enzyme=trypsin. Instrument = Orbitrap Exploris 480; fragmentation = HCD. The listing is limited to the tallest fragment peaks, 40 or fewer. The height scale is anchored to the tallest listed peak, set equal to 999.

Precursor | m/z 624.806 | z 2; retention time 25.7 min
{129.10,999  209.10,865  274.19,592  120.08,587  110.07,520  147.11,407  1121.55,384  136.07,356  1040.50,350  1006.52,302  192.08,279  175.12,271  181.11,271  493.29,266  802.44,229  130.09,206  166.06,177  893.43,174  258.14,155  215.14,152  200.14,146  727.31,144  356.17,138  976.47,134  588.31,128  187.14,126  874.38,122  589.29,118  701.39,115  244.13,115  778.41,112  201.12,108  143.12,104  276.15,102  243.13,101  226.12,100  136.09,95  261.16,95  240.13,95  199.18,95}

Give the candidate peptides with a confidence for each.
AHFDAGQFVEK, probability 0.99

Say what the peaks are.
110.07 -> imm H, 120.08 -> imm F, 129.10 -> y1-H2O, 130.09 -> y1-NH3, 147.11 -> y1, 181.11 -> a2, 209.10 -> b2, 258.14 -> y2-H2O, 276.15 -> y2, 356.17 -> b3, 589.29 -> y10++, 727.31 -> b7, 778.41 -> y7, 874.38 -> b8, 893.43 -> y8, 1040.50 -> y9

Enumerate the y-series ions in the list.
y1, y2, y7, y8, y9 and y10.

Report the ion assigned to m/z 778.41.
Identity of m/z 778.41: y7 - the last 7 residues (AGQFVEK), charge 1+.

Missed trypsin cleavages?
Zero missed sites.